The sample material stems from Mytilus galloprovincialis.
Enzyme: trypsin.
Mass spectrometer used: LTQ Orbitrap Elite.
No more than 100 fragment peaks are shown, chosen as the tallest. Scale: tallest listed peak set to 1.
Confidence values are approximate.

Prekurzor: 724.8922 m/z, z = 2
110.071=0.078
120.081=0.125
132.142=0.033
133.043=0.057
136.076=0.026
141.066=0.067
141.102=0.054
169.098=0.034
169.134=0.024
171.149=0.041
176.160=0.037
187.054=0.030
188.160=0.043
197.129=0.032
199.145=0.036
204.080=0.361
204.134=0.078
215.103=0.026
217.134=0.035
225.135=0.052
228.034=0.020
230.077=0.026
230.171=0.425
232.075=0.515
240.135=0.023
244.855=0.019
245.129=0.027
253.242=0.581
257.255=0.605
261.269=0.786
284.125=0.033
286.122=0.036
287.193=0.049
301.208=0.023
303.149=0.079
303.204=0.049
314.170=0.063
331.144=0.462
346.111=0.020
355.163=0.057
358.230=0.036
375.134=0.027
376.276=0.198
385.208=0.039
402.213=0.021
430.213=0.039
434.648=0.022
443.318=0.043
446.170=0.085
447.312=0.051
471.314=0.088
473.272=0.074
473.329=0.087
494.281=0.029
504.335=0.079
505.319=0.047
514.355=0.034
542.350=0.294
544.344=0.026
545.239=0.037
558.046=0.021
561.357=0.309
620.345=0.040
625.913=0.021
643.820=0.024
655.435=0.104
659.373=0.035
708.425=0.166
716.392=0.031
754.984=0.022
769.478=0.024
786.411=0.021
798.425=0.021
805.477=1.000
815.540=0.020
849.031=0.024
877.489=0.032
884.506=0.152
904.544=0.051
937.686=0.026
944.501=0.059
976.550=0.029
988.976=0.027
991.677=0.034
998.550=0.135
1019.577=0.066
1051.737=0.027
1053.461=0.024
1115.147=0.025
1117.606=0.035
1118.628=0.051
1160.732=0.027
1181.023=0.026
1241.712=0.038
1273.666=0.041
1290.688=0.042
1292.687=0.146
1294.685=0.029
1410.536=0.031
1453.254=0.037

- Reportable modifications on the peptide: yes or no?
  The answer is yes: carbamidomethylation on C1 and a TMT 6/10/11-plex tag on K12.

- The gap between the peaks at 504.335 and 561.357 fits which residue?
  A gap of 57.022 fits glycine (G), residue mass 57.021.

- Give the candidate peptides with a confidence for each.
  1. C[Carbamidomethyl]AVVDVPFGGAK[TMT6plex], probability 0.99

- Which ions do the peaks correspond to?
  - 120.081: imm F
- 133.043: a1
- 204.080: a2
- 230.171: intact tag
- 232.075: b2
- 303.149: a3
- 314.170: VVD internal
- 331.144: b3
- 376.276: y1
- 385.208: AVVD internal
- 430.213: b4
- 447.312: y2
- 504.335: y3
- 545.239: b5
- 561.357: y4
- 708.425: y5
- 805.477: y6
- 904.544: y7
- 1019.577: y8

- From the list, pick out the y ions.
  y1, y2, y3, y4, y5, y6, y7 and y8.

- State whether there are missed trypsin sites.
  There are none.

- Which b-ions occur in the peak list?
  b2, b3, b4 and b5.